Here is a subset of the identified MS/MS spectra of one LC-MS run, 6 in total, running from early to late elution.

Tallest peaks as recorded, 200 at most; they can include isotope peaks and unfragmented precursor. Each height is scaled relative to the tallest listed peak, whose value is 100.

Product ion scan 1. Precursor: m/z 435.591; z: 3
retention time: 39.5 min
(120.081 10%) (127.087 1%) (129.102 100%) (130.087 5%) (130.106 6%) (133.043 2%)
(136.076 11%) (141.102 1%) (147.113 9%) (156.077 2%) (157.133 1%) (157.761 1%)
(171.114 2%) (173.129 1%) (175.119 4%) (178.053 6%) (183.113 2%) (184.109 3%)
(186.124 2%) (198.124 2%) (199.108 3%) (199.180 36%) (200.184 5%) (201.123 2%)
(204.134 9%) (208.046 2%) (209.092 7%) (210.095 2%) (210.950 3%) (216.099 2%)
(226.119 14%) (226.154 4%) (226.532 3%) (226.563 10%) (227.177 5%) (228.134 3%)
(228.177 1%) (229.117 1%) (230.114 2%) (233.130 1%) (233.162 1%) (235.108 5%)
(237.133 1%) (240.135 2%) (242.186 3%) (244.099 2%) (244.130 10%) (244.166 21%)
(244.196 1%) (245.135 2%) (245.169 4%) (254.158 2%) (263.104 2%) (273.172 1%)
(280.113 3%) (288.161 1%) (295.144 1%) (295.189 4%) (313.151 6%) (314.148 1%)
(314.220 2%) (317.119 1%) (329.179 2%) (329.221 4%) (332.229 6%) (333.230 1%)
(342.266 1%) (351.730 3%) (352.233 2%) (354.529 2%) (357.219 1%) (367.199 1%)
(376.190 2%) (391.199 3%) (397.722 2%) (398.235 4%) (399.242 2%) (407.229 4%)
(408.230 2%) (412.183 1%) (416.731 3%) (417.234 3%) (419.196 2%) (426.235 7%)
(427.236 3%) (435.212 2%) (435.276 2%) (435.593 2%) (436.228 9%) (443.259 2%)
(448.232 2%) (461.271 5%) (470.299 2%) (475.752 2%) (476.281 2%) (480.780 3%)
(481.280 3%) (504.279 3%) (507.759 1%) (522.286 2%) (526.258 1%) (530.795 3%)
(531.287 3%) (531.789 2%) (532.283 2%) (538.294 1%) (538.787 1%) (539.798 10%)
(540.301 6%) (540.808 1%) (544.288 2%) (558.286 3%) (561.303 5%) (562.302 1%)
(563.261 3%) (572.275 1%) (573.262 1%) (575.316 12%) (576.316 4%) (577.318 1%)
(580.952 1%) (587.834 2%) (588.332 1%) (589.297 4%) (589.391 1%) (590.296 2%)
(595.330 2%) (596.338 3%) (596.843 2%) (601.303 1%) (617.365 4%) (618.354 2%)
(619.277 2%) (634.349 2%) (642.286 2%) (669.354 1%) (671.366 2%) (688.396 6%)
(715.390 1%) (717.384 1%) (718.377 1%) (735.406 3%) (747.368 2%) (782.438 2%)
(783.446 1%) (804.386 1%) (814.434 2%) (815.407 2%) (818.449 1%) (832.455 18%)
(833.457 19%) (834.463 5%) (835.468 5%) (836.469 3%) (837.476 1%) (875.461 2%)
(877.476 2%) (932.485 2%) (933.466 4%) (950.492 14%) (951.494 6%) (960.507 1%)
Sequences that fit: {"LLKDFLNEKGK": "99%"}
Elemental formula: C60H101N15O17
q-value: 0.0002
Taxon: Fervidobacterium changbaicum
Order taken from the database: none
Fragment annotation: 120.081 (immonium F), 129.102 (y1-H2O), 130.087 (y1-NH3), 130.106 (y1-H2O M+1), 147.113 (y1), 186.124 (y2-H2O), 199.180 (a2), 200.184 (a2 M+1), 204.134 (y2), 227.177 (b2), 228.177 (b2 M+1), 288.161 (y5^2+), 314.220 (y3-H2O), 332.229 (y3), 333.230 (y3 M+1), 357.219 (b6-NH3^2+), 391.199 (internal-KDF), 435.593 (precursor^3+), 443.259 (y4-H2O), 461.271 (y4), 470.299 (b4), 475.752 (y8^2+), 504.279 (internal-LKDF), 530.795 (y9-H2O^2+), 531.287 (y9-NH3^2+), 531.789 (y9-NH3^2+ M+1), 539.798 (y9^2+), 540.301 (y9^2+ M+1), 540.808 (y9^2+ M+2), 558.286 (y5-NH3), 575.316 (y5), 576.316 (y5 M+1), 577.318 (y5 M+2), 596.338 (y10^2+), 596.843 (y10^2+ M+1), 617.365 (b5), 671.366 (y6-NH3), 688.396 (y6), 818.449 (y7-NH3), 932.485 (y8-H2O), 933.466 (y8-NH3), 950.492 (y8), 951.494 (y8 M+1)
Apparently also in the isolation window: LIDKPTNLYPK, 3+, precursor 434.59. Ions: 244.166 (y2), 407.229 (y3), 735.406 (y6), 782.438 (b7), 832.455 (y7)

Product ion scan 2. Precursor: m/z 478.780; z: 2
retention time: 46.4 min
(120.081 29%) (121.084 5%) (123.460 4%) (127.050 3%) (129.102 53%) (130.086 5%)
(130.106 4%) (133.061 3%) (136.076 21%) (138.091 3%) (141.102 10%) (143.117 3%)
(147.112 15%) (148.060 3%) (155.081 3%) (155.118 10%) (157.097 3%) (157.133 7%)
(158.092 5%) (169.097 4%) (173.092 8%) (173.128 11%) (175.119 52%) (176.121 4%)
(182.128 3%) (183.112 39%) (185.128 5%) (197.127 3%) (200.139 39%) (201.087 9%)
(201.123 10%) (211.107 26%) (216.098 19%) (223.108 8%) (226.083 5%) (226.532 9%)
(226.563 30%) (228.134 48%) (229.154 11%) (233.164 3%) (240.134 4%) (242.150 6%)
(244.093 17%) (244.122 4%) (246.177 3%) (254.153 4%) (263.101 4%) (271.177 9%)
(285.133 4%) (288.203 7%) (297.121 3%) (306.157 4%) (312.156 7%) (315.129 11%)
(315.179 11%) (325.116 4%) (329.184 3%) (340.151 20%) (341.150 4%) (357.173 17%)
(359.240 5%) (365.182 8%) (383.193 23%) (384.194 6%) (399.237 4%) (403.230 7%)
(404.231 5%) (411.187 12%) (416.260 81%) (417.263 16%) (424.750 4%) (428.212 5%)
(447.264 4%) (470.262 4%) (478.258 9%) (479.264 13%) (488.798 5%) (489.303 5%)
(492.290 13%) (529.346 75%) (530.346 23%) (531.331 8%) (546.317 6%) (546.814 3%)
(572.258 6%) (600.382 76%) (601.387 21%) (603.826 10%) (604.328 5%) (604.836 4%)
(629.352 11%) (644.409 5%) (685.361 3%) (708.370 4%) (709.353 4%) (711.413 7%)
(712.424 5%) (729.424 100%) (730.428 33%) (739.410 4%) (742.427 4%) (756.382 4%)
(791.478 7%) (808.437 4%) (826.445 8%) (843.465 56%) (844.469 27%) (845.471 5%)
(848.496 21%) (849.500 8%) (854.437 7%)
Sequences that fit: {"LNEALGALR": "99%"}
Elemental formula: C41H73N13O13
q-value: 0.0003
Taxon: Fervidobacterium changbaicum
Order taken from the database: none
Fragment annotation: 157.133 (internal-AL-CO), 158.092 (y1-NH3), 173.092 (internal-EA-CO), 175.119 (y1), 176.121 (y1 M+1), 185.128 (internal-AL), 200.139 (a2), 201.087 (internal-EA), 211.107 (b2-NH3), 216.098 (internal-NE-CO), 226.083 (internal-NE-H2O), 228.134 (b2), 242.150 (internal-ALG), 244.093 (internal-NE), 271.177 (y2-NH3), 288.203 (y2), 297.121 (internal-NEA-H2O), 315.129 (internal-NEA), 329.184 (a3), 340.151 (b3-NH3), 341.150 (b3-NH3 M+1), 357.173 (b3), 359.240 (y3), 399.237 (y4-NH3), 411.187 (b4-NH3), 416.260 (y4), 417.263 (y4 M+1), 428.212 (b4), 470.262 (precursor-NH3^2+), 529.346 (y5), 530.346 (y5 M+1), 600.382 (y6), 601.387 (y6 M+1), 711.413 (y7-H2O), 729.424 (y7), 730.428 (y7 M+1), 826.445 (y8-NH3), 843.465 (y8), 844.469 (y8 M+1), 845.471 (y8 M+2)

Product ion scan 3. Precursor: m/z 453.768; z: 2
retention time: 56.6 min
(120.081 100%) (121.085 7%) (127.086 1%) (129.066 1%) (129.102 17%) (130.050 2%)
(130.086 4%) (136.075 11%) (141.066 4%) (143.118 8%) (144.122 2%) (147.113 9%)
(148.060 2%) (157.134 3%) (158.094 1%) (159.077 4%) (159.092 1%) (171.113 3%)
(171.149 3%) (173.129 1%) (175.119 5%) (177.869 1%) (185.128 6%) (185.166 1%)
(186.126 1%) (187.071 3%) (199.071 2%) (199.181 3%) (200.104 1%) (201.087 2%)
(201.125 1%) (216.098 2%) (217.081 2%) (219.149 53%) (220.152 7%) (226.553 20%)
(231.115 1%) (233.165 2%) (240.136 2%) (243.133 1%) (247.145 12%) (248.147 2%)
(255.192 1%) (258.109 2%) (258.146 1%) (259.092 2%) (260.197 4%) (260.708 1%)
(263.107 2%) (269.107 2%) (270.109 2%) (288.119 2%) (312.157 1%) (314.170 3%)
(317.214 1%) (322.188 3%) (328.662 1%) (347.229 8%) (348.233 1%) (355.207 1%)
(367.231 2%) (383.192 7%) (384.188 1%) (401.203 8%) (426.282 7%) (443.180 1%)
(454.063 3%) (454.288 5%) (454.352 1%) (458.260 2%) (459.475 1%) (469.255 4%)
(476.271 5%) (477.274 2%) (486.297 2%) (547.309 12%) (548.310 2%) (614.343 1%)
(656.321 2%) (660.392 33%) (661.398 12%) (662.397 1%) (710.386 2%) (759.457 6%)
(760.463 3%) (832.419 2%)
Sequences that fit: {"FVLAESIK": "99%"}
Elemental formula: C43H71N9O12
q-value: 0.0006
Taxon: Fervidobacterium changbaicum
Order taken from the database: none
Fragment annotation: 120.081 (immonium F), 121.085 (immonium F M+1), 129.102 (y1-H2O), 130.086 (y1-NH3), 147.113 (y1), 157.134 (internal-LA-CO), 173.129 (internal-SI-CO), 185.128 (internal-LA), 199.071 (internal-ES-H2O), 201.087 (internal-AE), 201.125 (internal-SI), 217.081 (internal-ES), 219.149 (a2), 220.152 (a2 M+1), 247.145 (b2), 248.147 (b2 M+1), 260.197 (y2), 270.109 (internal-AES-H2O), 288.119 (internal-AES), 314.170 (internal-LAE), 322.188 (y6-NH3^2+), 347.229 (y3), 348.233 (y3 M+1), 401.203 (internal-LAES), 458.260 (y4-H2O), 476.271 (y4), 477.274 (y4 M+1), 547.309 (y5), 548.310 (y5 M+1), 660.392 (y6), 661.398 (y6 M+1), 662.397 (y6 M+2), 759.457 (y7), 760.463 (y7 M+1)

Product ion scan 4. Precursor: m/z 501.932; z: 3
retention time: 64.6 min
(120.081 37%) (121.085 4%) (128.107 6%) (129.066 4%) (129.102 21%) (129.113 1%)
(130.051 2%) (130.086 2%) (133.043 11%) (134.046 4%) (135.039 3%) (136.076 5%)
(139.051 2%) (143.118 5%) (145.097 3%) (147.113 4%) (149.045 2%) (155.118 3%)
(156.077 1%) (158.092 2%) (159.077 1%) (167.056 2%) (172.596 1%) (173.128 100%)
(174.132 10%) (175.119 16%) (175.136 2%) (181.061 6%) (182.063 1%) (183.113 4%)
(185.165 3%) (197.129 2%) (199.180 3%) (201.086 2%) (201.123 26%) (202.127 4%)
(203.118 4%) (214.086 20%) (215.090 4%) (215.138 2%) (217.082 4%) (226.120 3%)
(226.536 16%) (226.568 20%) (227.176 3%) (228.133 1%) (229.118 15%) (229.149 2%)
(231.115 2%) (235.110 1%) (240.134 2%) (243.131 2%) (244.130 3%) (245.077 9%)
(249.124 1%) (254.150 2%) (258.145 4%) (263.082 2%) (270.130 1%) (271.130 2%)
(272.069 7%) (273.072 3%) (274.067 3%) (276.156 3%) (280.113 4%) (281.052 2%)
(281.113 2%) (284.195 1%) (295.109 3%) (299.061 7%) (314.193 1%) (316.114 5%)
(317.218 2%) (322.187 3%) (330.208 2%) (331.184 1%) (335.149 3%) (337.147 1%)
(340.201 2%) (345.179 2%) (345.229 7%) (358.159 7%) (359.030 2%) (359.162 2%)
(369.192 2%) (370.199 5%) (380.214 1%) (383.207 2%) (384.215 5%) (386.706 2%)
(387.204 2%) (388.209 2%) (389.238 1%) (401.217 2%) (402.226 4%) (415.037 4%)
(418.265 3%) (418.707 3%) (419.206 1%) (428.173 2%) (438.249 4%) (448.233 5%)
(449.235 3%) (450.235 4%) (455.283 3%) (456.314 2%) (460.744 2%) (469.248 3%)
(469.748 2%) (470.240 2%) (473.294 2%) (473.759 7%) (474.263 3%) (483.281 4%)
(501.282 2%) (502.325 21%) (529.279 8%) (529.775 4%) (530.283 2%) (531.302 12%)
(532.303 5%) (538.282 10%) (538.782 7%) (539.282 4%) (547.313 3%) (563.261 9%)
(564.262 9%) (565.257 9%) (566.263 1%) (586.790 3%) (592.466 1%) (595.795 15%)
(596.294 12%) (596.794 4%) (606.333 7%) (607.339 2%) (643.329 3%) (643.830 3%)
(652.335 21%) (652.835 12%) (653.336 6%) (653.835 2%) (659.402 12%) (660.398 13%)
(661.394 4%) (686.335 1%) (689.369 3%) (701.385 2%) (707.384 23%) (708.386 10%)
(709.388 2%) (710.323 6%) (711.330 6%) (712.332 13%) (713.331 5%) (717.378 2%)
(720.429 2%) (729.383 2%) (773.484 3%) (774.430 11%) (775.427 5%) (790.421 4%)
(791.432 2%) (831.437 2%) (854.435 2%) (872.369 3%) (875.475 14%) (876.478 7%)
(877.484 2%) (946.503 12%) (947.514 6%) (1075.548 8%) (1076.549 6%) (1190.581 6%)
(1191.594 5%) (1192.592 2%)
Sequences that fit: {"TVLDEATDKWGIR": "99%"}
Elemental formula: C66H106N18O22
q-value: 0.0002
Taxon: Fervidobacterium changbaicum
Order taken from the database: T1-V2, G11-I12
Fragment annotation: 129.113 (immonium R), 158.092 (y1-NH3), 173.128 (a2), 174.132 (a2 M+1), 175.119 (y1), 175.136 (a2 M+2), 183.113 (b2-H2O), 201.086 (internal-EA), 201.123 (b2), 202.127 (b2 M+1), 217.082 (internal-TD), 229.118 (internal-LD), 244.130 (internal-DK), 245.077 (internal-DE), 316.114 (internal-DEA), 330.208 (y5^2+), 345.179 (internal-TDK), 345.229 (y3), 358.159 (internal-LDE), 359.162 (internal-LDE M+1), 438.249 (y7^2+), 473.759 (y8^2+), 474.263 (y8^2+ M+1), 529.279 (y9-H2O^2+), 529.775 (y9-H2O^2+ M+1), 531.302 (y4), 532.303 (y4 M+1), 538.282 (y9^2+), 538.782 (y9^2+ M+1), 539.282 (y9^2+ M+2), 586.790 (y10-H2O^2+), 595.795 (y10^2+), 596.294 (y10^2+ M+1), 596.794 (y10^2+ M+2), 643.329 (y11-H2O^2+), 643.830 (y11-H2O^2+ M+1), 652.335 (y11^2+), 652.835 (y11^2+ M+1), 653.336 (y11^2+ M+2), 653.835 (y11^2+ M+3), 659.402 (y5), 774.430 (y6), 775.427 (y6 M+1), 875.475 (y7), 876.478 (y7 M+1), 877.484 (y7 M+2), 946.503 (y8), 947.514 (y8 M+1), 1075.548 (y9), 1076.549 (y9 M+1), 1190.581 (y10), 1191.594 (y10 M+1), 1192.592 (y10 M+2)

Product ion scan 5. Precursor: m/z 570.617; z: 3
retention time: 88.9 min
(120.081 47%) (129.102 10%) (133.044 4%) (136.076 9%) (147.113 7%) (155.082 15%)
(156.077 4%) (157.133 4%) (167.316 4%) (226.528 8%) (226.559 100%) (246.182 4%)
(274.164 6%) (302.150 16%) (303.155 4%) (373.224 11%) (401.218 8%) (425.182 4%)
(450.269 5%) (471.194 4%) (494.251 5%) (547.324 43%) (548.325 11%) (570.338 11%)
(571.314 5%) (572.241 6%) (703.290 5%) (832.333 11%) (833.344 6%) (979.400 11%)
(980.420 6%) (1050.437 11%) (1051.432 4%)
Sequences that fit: {"TGEHFMEFAIPGFVK": "99%"}
Elemental formula: C81H116N18O21S
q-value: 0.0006
Taxon: Fervidobacterium changbaicum
Order taken from the database: T1-H4, G12-F13
Fragment annotation: 120.081 (immonium F), 129.102 (y1-H2O), 147.113 (y1), 155.082 (internal-PG), 246.182 (y2), 274.164 (y5^2+), 302.150 (internal-PGF), 303.155 (internal-PGF M+1), 401.218 (internal-PGFV), 425.182 (b4), 450.269 (y4), 547.324 (y5), 548.325 (y5 M+1), 572.241 (b5), 703.290 (b6), 832.333 (b7), 833.344 (b7 M+1), 979.400 (b8), 1050.437 (b9), 1051.432 (b9 M+1)

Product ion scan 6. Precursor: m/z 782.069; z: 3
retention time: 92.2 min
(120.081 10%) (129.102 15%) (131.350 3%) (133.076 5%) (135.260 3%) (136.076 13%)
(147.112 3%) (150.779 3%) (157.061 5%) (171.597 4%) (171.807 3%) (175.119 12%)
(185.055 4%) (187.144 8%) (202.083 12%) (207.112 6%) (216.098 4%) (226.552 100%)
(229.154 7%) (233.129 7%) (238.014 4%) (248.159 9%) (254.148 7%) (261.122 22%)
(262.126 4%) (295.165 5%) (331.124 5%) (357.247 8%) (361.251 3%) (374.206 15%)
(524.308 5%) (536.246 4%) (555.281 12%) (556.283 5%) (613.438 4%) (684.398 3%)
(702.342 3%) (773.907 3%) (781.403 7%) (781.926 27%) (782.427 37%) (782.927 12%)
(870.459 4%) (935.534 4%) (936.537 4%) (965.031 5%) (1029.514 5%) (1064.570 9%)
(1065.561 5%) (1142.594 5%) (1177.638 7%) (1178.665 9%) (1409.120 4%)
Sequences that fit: {"SNESTLDDVKIIENYVYITK": "90%"}
Elemental formula: C104H166N24O37
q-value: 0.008
Taxon: Fervidobacterium changbaicum
Order taken from the database: S1-N2, S4-I11, E13-V16
Fragment annotation: 129.102 (y1-H2O), 136.076 (immonium Y), 147.112 (y1), 185.055 (b2-NH3), 202.083 (b2), 248.159 (y2), 254.148 (y4-NH3^2+), 331.124 (b3), 361.251 (y3), 524.308 (y4), 536.246 (b10-H2O^2+), 1029.514 (y8), 1142.594 (y9)

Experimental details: Sampled organism(s): Fervidobacterium changbaicum. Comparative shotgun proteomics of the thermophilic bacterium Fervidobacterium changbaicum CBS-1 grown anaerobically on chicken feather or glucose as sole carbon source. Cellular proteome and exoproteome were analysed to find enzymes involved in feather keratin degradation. Peptides were generated by digestion with trypsin. Instrument used: Orbitrap Exploris 480.